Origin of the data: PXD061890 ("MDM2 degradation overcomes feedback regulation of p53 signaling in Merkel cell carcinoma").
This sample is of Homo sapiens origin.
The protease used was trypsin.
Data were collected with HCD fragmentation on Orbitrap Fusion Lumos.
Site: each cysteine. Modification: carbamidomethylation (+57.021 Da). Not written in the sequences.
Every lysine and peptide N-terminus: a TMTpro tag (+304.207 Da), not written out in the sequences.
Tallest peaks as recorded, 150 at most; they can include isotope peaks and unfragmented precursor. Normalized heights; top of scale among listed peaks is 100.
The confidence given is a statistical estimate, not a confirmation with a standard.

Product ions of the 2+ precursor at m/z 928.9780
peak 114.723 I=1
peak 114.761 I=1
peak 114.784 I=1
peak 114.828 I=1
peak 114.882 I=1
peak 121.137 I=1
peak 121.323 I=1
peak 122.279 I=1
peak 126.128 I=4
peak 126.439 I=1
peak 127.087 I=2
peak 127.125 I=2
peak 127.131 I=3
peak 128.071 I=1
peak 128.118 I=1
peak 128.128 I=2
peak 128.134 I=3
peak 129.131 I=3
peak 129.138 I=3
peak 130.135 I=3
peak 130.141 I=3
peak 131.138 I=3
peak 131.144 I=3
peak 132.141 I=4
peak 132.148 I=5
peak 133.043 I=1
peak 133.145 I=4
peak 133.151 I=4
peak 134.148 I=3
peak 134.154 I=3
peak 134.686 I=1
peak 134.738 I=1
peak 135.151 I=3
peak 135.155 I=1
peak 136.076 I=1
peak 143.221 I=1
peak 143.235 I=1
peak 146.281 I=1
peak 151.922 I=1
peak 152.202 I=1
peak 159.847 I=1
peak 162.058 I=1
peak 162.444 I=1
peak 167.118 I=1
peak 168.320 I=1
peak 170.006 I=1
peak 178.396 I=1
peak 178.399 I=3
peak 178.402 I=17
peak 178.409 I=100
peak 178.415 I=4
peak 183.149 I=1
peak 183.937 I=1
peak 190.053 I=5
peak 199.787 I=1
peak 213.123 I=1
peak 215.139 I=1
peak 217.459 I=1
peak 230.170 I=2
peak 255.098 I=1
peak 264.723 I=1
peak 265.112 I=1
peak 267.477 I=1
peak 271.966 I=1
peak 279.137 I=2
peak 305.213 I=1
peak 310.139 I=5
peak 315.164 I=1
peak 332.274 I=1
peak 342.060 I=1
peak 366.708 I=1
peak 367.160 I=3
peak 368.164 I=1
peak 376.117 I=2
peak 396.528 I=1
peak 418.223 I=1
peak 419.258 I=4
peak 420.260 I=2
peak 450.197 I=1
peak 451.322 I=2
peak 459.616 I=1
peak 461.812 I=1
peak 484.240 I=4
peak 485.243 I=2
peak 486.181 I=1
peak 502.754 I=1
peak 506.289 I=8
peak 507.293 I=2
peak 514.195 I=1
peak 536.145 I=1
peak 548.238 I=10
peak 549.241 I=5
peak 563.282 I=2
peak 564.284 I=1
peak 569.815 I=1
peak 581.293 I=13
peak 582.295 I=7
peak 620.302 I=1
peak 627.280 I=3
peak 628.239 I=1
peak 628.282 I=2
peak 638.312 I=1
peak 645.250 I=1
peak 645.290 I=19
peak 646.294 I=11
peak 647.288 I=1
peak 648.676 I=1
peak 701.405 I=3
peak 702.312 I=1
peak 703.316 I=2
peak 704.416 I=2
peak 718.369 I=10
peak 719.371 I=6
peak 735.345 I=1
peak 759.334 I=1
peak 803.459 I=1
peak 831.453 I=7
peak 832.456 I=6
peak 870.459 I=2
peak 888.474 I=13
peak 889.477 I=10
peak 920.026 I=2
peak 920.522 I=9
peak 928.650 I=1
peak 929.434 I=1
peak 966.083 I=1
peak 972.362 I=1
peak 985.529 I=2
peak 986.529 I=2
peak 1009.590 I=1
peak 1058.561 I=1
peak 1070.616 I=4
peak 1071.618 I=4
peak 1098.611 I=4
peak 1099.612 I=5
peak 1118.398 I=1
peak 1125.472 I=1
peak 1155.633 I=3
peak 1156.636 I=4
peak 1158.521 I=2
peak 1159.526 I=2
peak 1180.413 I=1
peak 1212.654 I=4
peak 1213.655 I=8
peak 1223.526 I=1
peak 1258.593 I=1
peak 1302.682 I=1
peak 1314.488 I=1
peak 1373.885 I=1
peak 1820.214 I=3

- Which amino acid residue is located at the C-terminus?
  That is leucine or isoleucine (L/I).

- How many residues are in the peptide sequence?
  It has 16 residues.

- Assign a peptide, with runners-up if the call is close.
  NSPDLGPIGGPPN[Deamidated]GM[Oxidation]L 90%

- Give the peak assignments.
  279.137 y2, 548.238 y5, 645.290 y6, 702.312 y7, 759.334 y8, 419.258 b1, 506.289 b2, 718.369 b4, 831.453 b5, 888.474 b6, 985.529 b7, 1098.611 b8, 1155.633 b9, 1212.654 b10, 215.139 y2-CH4SO, 484.240 y5-CH4SO, 581.293 y6-CH4SO, 638.312 y7-CH4SO, 870.459 b6-H2O, 803.459 a5, 1070.616 a8, 310.139 PPN[Deamidated] internal, 367.160 GPPN[Deamidated] internal, 514.195 PPN[Deamidated]GM[Oxidation] internal, 305.213 whole tag, 126.128 reporter ion, 127.125 reporter ion, 127.131 reporter ion, 128.128 reporter ion, 128.134 reporter ion, 129.131 reporter ion, 129.138 reporter ion, 130.135 reporter ion, 130.141 reporter ion, 131.138 reporter ion, 131.144 reporter ion, 132.141 reporter ion, 132.148 reporter ion, 133.145 reporter ion, 133.151 reporter ion, 134.148 reporter ion, 134.154 reporter ion, 135.151 reporter ion, 135.155 reporter ion, 368.164 GPPN[Deamidated] internal isotope, 420.260 b1 isotope, 485.243 y5-CH4SO isotope, 507.293 b2 isotope, 549.241 y5 isotope, 582.295 y6-CH4SO isotope, 646.294 y6 isotope, 719.371 b4 isotope, 832.456 b5 isotope, 889.477 b6 isotope, 1071.618 a8 isotope, 1099.612 b8 isotope

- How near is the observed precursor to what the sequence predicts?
  The expected m/z is 928.9728, making the error +5.6 ppm.